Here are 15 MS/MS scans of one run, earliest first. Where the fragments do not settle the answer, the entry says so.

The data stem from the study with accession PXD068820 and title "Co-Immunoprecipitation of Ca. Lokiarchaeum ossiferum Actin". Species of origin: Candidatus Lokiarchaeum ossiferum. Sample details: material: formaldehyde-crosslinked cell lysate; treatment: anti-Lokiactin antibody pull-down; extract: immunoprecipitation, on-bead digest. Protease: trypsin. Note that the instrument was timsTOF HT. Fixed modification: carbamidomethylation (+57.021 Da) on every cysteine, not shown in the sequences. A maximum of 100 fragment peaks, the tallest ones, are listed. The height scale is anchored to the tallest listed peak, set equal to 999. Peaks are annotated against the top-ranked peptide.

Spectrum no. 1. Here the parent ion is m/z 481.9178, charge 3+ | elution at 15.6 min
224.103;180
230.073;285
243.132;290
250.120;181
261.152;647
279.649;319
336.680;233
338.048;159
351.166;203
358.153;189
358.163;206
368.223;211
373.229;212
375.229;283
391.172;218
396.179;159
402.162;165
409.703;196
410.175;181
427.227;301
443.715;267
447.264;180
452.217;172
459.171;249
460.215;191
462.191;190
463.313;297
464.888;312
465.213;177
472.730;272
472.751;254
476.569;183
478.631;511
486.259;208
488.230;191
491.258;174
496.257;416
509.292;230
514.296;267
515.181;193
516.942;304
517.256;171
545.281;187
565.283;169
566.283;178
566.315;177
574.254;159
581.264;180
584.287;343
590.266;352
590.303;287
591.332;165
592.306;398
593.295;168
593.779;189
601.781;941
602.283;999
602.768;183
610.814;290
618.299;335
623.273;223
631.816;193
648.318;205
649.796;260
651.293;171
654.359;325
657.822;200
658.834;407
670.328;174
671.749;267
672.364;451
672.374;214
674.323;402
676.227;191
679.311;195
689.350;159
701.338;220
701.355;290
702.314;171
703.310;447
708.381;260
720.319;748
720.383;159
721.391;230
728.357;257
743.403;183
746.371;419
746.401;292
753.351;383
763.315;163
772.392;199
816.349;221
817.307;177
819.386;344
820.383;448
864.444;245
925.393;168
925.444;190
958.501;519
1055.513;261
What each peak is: nothing assigned
Suggested sequence: none found
Measured neutral mass: 1442.732 Da

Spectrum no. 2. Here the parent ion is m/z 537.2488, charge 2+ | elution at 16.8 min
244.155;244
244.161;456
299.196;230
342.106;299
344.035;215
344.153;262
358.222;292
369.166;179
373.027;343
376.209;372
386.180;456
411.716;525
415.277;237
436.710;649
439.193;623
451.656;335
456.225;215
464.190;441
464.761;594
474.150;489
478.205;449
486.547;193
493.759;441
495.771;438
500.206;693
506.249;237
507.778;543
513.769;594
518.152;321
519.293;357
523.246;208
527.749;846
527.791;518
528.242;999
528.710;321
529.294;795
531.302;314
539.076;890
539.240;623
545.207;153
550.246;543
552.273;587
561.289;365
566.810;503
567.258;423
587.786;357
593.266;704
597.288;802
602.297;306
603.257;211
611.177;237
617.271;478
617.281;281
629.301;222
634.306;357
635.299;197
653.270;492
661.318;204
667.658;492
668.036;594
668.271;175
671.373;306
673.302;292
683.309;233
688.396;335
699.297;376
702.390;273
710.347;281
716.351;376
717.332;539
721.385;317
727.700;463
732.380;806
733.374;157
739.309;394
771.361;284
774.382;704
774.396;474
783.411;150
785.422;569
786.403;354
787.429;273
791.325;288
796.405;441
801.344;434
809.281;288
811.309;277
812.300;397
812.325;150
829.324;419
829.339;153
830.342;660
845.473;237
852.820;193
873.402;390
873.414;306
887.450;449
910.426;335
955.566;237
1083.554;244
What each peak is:
244.161  y2
386.180  y6^2+
436.710  y7^2+
439.193  b4
506.249  y4
527.749  parent-18^2+
528.242  parent-17^2+
567.258  b5
617.281  y5-17
634.306  y5
771.361  y6
801.344  a7
811.309  b7-18
812.300  b7-17
829.339  b7
830.342  b7 iso1
Suggested sequence: EATHQMMPK as its M+1 isotope
Estimated probability: 0.40
Measured neutral mass: 1072.483 Da (M+1 peak)

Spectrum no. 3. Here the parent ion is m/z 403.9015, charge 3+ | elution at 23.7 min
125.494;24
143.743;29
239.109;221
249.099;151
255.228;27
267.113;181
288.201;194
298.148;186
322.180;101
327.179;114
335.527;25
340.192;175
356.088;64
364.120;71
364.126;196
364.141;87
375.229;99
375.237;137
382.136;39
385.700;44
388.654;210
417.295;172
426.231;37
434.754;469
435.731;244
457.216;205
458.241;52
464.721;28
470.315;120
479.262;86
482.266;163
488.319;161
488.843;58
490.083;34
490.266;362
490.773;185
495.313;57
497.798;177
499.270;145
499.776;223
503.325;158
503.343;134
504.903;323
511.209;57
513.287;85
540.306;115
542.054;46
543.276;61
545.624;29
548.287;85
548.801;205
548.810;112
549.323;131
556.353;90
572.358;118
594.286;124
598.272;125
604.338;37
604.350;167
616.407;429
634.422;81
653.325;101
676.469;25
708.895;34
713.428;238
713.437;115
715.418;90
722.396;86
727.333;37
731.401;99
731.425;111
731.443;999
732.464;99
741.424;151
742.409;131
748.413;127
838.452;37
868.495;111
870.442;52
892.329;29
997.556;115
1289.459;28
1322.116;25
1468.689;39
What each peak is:
364.126  int. EHD-18
382.136  int. EHD
434.754  y7^2+
479.262  b4
490.266  y8-18^2+
499.270  y8^2+
503.325  y4
540.306  y9-17^2+
548.810  y9^2+
594.286  b5
616.407  y5
713.428  y6-18
731.443  y6
868.495  y7
997.556  y8
Suggested sequence: LVEHDLSIRK
Estimated probability: 0.99
Monoisotopic mass: 1208.6877 Da; Bond coverage: 6 of 9; Measured neutral mass: 1208.683 Da; Specificity: one end was not made by the enzyme

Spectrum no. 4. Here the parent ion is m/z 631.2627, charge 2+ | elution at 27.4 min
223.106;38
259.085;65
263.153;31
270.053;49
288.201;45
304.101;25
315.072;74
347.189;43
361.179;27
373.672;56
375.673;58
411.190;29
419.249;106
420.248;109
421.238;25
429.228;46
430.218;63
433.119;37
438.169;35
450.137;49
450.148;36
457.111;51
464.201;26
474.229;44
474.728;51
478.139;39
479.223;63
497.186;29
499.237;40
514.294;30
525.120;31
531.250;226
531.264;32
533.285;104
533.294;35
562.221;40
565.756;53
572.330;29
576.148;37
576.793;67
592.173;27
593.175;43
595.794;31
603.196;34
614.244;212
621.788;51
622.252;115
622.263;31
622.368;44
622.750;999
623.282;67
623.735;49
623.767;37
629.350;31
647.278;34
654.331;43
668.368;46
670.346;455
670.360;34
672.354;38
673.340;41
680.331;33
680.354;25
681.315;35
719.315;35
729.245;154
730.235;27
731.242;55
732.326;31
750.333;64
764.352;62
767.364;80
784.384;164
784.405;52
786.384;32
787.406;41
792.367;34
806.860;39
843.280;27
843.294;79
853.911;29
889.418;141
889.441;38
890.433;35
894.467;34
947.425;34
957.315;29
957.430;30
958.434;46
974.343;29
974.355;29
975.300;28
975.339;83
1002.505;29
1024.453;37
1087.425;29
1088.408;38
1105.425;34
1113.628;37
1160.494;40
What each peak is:
288.201  y2
315.072  b3
419.249  y3
474.229  y7^2+
474.728  y7^2+ iso1
478.139  b4
533.285  y4
592.173  b5
622.263  parent-18^2+
622.750  parent-17^2+
670.346  y5
729.245  b6
767.364  y6-17
784.384  y6
843.280  b7
957.315  b8-17
974.343  b8
1087.425  b9
Suggested sequence: CGN[-17.0265]YNHNMIR
Estimated probability: 0.60
Measured neutral mass: 1260.511 Da

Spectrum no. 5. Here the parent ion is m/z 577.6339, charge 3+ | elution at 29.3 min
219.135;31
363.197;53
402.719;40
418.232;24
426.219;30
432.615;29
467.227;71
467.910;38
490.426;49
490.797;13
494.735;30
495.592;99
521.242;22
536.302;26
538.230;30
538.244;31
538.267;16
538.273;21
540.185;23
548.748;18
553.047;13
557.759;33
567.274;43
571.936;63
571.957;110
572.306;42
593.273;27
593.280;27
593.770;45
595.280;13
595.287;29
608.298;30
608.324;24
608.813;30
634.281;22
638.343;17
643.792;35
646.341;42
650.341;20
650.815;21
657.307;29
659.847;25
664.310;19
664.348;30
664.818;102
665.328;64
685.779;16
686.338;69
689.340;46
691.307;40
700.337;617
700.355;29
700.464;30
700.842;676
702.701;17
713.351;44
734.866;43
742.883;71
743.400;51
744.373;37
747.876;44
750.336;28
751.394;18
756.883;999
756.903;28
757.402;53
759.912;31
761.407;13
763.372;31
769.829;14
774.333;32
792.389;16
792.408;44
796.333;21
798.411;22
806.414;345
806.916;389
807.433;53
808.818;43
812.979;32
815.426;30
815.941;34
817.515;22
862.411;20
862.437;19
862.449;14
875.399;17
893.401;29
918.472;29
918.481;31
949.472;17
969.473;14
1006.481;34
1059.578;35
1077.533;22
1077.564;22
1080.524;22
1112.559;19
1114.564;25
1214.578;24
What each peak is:
219.135  y2
363.197  y7^2+
426.219  y9-18^2+
538.267  b5
571.957  parent-17^3+
595.280  b6
664.818  b14^2+
700.337  b15^2+
700.842  b15^2+ iso1
747.876  b16-18^2+
756.883  b16^2+
763.372  b8
806.414  b17^2+
806.916  b17^2+ iso1
862.437  b9
949.472  b10
1006.481  b11
1077.533  b12
1214.578  b13
Suggested sequence: LTADHGPAVSGAHNAIVT
Estimated probability: 0.99
Monoisotopic mass: 1729.8747 Da; Bond coverage: 12 of 17; Measured neutral mass: 1729.880 Da; Specificity: one end was not made by the enzyme

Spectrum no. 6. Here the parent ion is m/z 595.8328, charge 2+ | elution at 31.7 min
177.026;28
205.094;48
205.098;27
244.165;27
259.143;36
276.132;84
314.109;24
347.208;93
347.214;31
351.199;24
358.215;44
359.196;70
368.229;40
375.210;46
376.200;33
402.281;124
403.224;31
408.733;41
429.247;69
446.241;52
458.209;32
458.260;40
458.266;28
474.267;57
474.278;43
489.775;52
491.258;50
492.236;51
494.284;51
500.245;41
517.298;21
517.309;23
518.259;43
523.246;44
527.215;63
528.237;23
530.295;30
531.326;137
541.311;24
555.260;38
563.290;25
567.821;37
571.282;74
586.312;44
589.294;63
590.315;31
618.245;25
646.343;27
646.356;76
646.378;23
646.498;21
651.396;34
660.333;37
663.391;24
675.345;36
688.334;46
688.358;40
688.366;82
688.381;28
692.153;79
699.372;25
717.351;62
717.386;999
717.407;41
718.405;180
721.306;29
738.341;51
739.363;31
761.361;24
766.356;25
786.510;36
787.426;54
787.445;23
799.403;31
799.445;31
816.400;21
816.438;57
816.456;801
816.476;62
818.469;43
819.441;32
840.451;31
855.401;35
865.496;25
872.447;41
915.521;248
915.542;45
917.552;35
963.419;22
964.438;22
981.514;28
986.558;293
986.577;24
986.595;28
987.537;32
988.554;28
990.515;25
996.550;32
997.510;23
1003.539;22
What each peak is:
205.098  b2
276.132  b3
359.196  y6^2+
402.281  y3
408.733  y7^2+
458.266  y8^2+
474.267  b5
500.245  int. DQ[+0.9840]VR
531.326  y4
646.356  y5
660.333  b7
699.372  y6-18
717.386  y6
816.456  y7
915.521  y8
986.558  y9
Suggested sequence: GFAVVADQ[+0.9840]VRK
Estimated probability: 0.99
Monoisotopic mass: 1189.6455 Da; Bond coverage: 7 of 10; Measured neutral mass: 1189.651 Da

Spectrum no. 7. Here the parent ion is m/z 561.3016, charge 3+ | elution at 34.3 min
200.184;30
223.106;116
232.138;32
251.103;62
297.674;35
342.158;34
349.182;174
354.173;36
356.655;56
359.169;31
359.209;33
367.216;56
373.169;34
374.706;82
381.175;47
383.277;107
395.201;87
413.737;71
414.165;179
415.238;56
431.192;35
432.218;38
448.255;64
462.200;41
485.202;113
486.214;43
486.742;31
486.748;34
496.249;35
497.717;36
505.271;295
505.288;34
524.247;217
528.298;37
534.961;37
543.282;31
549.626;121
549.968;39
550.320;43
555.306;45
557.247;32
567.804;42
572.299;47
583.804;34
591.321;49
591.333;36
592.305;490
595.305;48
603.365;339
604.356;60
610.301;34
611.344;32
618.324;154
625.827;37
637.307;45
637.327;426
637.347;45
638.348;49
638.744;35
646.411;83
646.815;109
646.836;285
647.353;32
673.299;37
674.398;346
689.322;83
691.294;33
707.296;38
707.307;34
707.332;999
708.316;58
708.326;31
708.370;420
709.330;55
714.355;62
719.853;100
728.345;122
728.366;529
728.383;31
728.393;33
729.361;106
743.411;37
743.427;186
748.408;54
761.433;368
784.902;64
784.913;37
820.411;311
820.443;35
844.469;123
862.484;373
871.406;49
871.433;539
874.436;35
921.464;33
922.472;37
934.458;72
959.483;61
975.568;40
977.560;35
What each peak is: nothing assigned
Suggested sequence: no peptide assigned
Measured neutral mass: 1680.883 Da

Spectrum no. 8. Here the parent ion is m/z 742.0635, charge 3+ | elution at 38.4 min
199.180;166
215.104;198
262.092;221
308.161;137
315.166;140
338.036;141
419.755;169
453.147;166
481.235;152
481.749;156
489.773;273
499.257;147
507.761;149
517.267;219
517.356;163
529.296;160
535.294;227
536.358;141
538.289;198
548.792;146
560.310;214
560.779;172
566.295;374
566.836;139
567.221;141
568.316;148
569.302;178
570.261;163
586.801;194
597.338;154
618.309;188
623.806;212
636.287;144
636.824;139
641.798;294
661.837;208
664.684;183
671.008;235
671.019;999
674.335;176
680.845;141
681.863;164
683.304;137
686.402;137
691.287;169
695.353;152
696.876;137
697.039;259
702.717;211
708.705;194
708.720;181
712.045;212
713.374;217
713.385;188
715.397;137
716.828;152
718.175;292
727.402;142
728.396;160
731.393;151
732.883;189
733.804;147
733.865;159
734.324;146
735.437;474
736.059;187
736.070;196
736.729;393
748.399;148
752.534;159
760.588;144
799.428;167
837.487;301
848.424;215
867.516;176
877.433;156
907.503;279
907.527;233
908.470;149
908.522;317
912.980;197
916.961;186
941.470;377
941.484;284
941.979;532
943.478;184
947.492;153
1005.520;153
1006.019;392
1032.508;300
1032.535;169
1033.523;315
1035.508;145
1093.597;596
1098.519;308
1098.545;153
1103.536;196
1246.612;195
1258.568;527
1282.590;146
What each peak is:
315.166  int. KGE
507.761  b10-18^2+
529.296  b5
538.289  y10-18^2+
566.295  b11^2+
623.806  b12^2+
696.876  y13^2+
713.385  b7-18
731.393  b7
735.437  y6
736.059  parent-18^3+
907.527  y8
941.470  y18^2+
941.979  y18^2+ iso1
943.478  b9-18
1005.520  y19^2+
1032.508  b10
1093.597  y10
1246.612  b12
Suggested sequence: TLKGETTTEAVDAATAEK[+14.0157]VFK
Estimated probability: 0.40
Runners-up: TLKGETTTEAVDAATAE[+14.0157]KVFK, probability 0.40; TLKGETTTEAVDAATAEKVFK[+14.0157], probability 0.05
Measured neutral mass: 2223.169 Da

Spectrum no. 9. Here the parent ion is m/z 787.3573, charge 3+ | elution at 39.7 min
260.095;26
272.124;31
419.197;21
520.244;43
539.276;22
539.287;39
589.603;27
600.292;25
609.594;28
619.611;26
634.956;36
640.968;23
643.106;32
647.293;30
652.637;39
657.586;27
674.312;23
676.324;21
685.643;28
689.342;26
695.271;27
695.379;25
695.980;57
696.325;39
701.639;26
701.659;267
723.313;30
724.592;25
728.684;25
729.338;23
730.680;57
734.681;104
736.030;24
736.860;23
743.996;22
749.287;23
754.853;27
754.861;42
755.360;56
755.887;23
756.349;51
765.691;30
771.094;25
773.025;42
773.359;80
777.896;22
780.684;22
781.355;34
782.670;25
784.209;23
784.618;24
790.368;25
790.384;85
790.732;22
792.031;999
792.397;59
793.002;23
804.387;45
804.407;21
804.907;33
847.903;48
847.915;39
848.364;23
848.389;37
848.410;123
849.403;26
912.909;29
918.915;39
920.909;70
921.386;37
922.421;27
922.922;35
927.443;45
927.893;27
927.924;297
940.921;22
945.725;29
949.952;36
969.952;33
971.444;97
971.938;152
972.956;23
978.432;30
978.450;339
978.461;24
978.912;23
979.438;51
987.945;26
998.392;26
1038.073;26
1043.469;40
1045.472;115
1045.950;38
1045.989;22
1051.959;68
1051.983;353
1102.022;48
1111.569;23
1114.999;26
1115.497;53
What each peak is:
272.124  b3
419.197  b4
539.287  y4
689.342  y11^2+
754.853  y12^2+
773.359  y6-17
781.355  parent-18^3+
790.384  y6
804.387  y13^2+
847.903  y14^2+
918.915  y15-18^2+
927.443  y7
927.924  y15^2+
971.444  y16^2+
971.938  y16^2+ iso1
1043.469  b18^2+
1111.569  y9
Suggested sequence: GDVFSCSVMHEALHNHYTQK
Estimated probability: 0.75
Measured neutral mass: 2359.050 Da

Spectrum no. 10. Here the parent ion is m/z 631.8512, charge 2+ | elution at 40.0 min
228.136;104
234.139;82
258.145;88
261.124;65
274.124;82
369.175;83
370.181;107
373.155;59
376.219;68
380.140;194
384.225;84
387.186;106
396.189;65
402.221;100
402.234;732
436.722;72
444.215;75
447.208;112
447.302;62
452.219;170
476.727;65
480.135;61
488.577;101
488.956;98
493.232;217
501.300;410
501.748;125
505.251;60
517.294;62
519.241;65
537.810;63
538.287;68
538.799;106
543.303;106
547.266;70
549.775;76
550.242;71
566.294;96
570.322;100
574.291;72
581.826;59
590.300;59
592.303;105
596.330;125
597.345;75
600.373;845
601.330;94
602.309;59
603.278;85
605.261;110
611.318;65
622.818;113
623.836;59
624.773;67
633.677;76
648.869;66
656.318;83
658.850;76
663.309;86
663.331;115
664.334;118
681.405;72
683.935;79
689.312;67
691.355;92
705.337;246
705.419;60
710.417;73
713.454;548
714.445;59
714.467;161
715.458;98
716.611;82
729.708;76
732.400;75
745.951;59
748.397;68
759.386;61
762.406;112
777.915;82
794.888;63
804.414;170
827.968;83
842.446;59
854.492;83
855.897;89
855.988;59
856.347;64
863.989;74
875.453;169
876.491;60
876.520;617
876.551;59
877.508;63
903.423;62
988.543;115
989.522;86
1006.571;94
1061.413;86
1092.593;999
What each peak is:
258.145  b3
369.175  b4-18
384.225  y4-18
387.186  b4
402.234  y4
493.232  int. SEYL
501.300  y5
538.287  y10-17^2+
550.242  b5
596.330  y11^2+
600.373  y6
663.331  b6
713.454  y7
762.406  b7
876.520  y8
988.543  y9-17
1092.593  y10
Suggested sequence: AVSEYLVVPASK
Estimated probability: 0.99
Monoisotopic mass: 1261.6918 Da; Bond coverage: 8 of 11; Measured neutral mass: 1261.688 Da; Specificity: one end was not made by the enzyme

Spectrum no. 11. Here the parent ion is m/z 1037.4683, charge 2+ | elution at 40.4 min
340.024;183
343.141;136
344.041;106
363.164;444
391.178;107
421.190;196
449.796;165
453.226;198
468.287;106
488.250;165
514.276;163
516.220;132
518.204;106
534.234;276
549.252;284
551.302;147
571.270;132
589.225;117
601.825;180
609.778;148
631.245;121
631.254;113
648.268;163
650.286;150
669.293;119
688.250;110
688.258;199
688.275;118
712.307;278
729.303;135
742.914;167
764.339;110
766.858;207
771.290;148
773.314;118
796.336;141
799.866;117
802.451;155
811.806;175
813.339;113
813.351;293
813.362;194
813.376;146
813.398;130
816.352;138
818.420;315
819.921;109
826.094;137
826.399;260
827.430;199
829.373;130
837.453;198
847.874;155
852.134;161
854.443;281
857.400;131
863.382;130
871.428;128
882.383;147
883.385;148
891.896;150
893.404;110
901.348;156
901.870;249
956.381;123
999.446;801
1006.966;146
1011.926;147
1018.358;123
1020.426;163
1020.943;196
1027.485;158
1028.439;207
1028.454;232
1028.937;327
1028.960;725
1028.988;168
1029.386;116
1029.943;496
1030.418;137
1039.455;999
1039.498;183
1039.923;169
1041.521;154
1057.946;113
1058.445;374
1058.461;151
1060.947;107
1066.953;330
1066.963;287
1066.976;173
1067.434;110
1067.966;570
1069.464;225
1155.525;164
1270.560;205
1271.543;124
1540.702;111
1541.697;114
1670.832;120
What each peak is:
363.164  b3
516.220  b5-18
534.234  b5
549.252  y5
631.245  b6-17
648.268  b6
688.275  b7-17
712.307  y6
796.336  y7-17
813.362  y7
847.874  y16-17^2+
883.385  y17-17^2+
891.896  y17^2+
999.446  y8
1028.454  parent-18^2+
1028.937  parent-17^2+
1058.461  b11-17
1155.525  y10
1270.560  y11
1540.702  y14
1541.697  y14 iso1
Suggested sequence: QYANGNGVDGVWTYDDATK
Estimated probability: 0.75
Measured neutral mass: 2072.922 Da

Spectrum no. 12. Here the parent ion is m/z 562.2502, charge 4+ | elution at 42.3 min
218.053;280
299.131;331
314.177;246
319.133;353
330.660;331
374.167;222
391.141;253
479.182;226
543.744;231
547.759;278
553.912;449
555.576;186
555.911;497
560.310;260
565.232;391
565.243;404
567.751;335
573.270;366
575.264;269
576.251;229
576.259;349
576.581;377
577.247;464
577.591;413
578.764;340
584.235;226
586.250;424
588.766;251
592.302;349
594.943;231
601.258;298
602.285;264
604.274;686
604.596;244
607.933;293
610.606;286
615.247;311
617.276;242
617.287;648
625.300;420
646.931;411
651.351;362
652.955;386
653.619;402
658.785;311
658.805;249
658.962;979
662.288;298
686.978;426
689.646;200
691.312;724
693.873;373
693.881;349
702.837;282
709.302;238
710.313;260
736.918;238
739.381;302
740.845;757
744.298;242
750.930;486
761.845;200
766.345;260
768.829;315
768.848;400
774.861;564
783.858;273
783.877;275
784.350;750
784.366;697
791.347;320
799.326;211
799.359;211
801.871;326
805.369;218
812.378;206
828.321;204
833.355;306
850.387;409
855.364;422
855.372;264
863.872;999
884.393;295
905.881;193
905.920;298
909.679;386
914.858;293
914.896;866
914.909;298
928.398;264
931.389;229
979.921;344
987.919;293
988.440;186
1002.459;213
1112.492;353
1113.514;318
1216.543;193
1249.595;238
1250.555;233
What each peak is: nothing assigned
Suggested sequence: unassigned
Measured neutral mass: 2244.972 Da

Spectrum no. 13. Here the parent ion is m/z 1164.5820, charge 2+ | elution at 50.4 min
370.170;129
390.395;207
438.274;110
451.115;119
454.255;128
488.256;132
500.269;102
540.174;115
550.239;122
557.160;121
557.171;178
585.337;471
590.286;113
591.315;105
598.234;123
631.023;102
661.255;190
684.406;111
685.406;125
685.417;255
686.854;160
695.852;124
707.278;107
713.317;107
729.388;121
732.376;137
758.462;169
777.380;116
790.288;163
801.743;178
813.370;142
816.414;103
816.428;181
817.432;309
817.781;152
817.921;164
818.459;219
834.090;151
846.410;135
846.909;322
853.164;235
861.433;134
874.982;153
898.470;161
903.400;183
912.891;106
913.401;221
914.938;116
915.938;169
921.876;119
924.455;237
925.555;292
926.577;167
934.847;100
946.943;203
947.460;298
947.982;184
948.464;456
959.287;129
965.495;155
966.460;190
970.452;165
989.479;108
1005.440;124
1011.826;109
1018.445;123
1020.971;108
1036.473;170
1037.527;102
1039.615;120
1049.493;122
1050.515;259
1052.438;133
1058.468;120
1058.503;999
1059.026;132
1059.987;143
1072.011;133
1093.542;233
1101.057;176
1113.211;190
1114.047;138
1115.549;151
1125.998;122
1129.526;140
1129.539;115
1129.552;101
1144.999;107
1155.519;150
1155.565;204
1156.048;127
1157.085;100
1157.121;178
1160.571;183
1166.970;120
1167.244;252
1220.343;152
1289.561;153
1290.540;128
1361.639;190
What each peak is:
438.274  b4
585.337  b5
684.406  b6
925.555  b8
1049.493  y21-18^2+
1058.503  y21^2+
1129.526  y12
1155.565  parent-18^2+
1156.048  parent-17^2+
1289.561  y13
Suggested sequence: VIPQFVIQGGCPN[+0.9840]GTGTGGPGWK
Estimated probability: 0.35
Measured neutral mass: 2327.149 Da

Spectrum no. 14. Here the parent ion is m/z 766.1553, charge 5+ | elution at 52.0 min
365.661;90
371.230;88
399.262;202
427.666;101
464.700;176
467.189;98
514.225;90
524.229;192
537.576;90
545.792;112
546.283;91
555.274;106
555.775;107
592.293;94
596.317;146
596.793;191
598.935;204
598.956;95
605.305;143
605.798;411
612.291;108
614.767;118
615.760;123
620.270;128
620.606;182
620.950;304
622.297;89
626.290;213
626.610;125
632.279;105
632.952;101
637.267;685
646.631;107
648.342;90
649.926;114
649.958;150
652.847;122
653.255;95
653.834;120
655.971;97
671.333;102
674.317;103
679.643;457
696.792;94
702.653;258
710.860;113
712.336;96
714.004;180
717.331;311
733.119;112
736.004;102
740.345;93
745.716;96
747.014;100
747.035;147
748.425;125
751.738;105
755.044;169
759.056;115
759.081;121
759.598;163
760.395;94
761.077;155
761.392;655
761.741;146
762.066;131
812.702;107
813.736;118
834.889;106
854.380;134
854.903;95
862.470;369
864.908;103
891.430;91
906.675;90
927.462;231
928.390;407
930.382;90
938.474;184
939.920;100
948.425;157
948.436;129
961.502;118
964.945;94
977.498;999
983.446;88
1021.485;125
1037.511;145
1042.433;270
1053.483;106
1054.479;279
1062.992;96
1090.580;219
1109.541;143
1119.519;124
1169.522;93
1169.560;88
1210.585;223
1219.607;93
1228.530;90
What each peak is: nothing assigned
Suggested sequence: unassigned
Measured neutral mass: 3825.740 Da

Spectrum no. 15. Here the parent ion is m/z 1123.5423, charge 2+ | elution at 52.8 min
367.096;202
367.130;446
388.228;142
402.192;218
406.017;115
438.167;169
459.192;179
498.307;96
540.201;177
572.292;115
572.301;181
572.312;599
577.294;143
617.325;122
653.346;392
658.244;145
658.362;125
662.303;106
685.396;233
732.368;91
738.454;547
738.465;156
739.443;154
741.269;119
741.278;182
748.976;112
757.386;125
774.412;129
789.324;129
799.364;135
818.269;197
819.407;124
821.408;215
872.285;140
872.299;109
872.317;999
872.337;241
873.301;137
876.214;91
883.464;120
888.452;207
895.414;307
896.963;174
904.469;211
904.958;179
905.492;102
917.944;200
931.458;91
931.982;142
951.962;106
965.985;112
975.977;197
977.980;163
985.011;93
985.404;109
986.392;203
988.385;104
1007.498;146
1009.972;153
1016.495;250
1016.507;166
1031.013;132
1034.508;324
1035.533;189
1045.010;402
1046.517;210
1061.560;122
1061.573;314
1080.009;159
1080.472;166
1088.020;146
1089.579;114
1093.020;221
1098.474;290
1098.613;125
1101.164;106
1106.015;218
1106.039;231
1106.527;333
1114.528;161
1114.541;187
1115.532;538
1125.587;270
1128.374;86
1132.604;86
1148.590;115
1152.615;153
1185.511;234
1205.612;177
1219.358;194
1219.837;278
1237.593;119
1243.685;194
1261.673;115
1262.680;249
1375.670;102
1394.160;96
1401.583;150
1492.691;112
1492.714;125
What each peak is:
367.130  y3
438.167  y4
572.301  b6
685.396  b7
741.269  y7
872.317  y8
904.958  b17^2+
931.458  b18-18^2+
931.982  b18-17^2+
985.404  y9
1034.508  b20^2+
1061.560  b10
1080.009  y20^2+
1080.472  y10-18
1098.474  y10
1114.528  parent-18^2+
1148.590  b11
1185.511  y11
1243.685  b12-18
1261.673  b12
Suggested sequence: STGKPTLYNVSLIMSDTASTC
Estimated probability: 0.99
Monoisotopic mass: 2245.0606 Da; Bond coverage: 11 of 20; Measured neutral mass: 2245.070 Da; Specificity: one end was not made by the enzyme